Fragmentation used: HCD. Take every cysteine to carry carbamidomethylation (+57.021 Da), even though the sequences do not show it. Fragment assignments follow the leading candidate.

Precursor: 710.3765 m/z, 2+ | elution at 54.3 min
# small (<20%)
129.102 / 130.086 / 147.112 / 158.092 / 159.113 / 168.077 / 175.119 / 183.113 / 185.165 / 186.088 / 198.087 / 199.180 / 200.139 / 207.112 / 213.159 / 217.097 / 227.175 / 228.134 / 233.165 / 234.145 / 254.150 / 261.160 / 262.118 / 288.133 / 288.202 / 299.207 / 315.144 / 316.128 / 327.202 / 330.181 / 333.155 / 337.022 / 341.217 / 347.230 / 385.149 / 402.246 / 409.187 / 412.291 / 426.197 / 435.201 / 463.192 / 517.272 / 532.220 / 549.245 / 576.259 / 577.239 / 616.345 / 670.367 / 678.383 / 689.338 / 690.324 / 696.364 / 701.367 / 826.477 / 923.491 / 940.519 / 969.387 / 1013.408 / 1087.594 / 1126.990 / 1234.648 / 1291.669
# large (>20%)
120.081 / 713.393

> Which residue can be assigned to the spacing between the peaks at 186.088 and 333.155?
Observed 147.067, residue mass 147.068, matched to phenylalanine (F).

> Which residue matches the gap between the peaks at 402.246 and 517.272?
The peaks are 115.026 apart, matching aspartate (D) with residue mass 115.027.

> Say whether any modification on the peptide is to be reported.
No reportable modification.

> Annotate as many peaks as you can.
* 120.081 = imm(F)
* 158.092 = a2
* 168.077 = b2-H2O
* 175.119 = y1
* 186.088 = b2
* 200.139 = int(NI-CO)
* 228.134 = int(NI)
* 262.118 = int(FN)
* 288.202 = y2
* 315.144 = b3-H2O
* 316.128 = b3-NH3
* 333.155 = b3
* 402.246 = y3
* 409.187 = int(FFN)
* 426.197 = int(PVDN)
* 463.192 = b4-NH3
* 517.272 = y4
* 576.259 = b5-H2O
* 577.239 = b5-NH3
* 616.345 = y5
* 689.338 = b6-H2O
* 690.324 = b6-NH3
* 696.364 = y6-NH3
* 701.367 = parent-H2O^2+
* 713.393 = y6
* 826.477 = y7
* 923.491 = y8-NH3
* 940.519 = y8
* 1087.594 = y9
* 1234.648 = y10
* 1291.669 = y11

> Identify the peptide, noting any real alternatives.
1. QGFFNIPVDNLR (0.90)

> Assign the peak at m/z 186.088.
m/z 186.088 is identified as b2, representing the first 2 residues (QG), charge 1+.

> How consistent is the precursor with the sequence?
Calculated m/z 710.3726 implies an error of +5.5 ppm.